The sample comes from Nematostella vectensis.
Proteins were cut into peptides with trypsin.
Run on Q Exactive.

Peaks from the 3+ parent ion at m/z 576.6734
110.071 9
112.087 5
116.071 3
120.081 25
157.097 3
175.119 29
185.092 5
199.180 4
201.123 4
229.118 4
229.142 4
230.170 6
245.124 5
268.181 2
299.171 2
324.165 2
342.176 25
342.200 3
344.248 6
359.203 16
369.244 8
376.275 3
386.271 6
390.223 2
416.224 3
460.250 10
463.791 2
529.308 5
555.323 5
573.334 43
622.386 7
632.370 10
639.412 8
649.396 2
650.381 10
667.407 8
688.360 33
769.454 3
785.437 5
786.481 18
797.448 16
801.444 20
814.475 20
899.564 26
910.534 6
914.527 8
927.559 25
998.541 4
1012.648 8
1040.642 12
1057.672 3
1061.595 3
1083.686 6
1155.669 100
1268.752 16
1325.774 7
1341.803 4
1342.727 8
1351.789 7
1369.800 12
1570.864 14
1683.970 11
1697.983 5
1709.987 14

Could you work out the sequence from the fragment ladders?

Neutral mass 1726.998 Da (precursor m/z 576.6734, 3+).

y ladder, read from the C-terminal end, beginning with water plus a proton (19.018):
y1 175.119: +156.101 = R
y3 359.203: +184.084 = a gap (could be P + S, in either order)
y4 460.250: +101.047 = T
y5 573.334: +113.084 = L/I
y6 688.360: +115.026 = D
y7 801.444: +113.084 = L/I
y8 914.527: +113.083 = L/I
y9 1061.595: +147.068 = F
y(n) 1342.727: +281.132 = residues not identified by this step
How far from the last y ion to MH+? 385.28 = R with the terminal +229.16

For the b series, read from the N-terminus and start from a proton (1.007):
b1 386.271: +385.264 = R with the terminal +229.16
b(n) 667.407: +281.136 = residues not identified by this step
b(n) 814.475: +147.068 = F
b(n) 927.559: +113.084 = L/I
b(n) 1040.642: +113.083 = L/I
b(n) 1155.669: +115.027 = D
b(n) 1268.752: +113.083 = L/I
b(n) 1369.800: +101.048 = T
Last b ion to whole peptide (MH+, less water): 340.20 = residues not identified by this step

From these steps alone: (tmt)-R[gap 281.136]FLLDLT[gap 184.084]R. L is written for L/I.

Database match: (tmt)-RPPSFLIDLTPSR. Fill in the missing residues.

PPS accounts for the 281.136 gap (calc. 281.138).
PS accounts for the 184.084 gap (calc. 184.085).
Peptide mass: 1726.993 Da (calculated).

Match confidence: 99%
Explained peaks: y1 (175.119), y3 (359.203), y4 (460.250), y5 (573.334), y6 (688.360), y7 (801.444), y8 (914.527), y9 (1061.595), y12 (1342.727), b1 (386.271), b4 (667.407), b5 (814.475), b6 (927.559), b7 (1040.642), b8 (1155.669), b9 (1268.752), b10 (1369.800), y2-NH3 (245.124), y3-NH3 (342.176), y5-H2O (555.323), b4-H2O (649.396), b4-NH3 (650.381), b5-NH3 (797.448), b6-NH3 (910.534), b10-H2O (1351.789), a4 (639.412), a5 (786.481), a6 (899.564), a7 (1012.648), a10 (1341.803), internal PS-CO (157.097), internal PS (185.092), internal ID-CO (201.123), internal ID (229.118), internal LID (342.200), imm(R-NH3) (112.087), imm(F) (120.081), intact tag (230.170)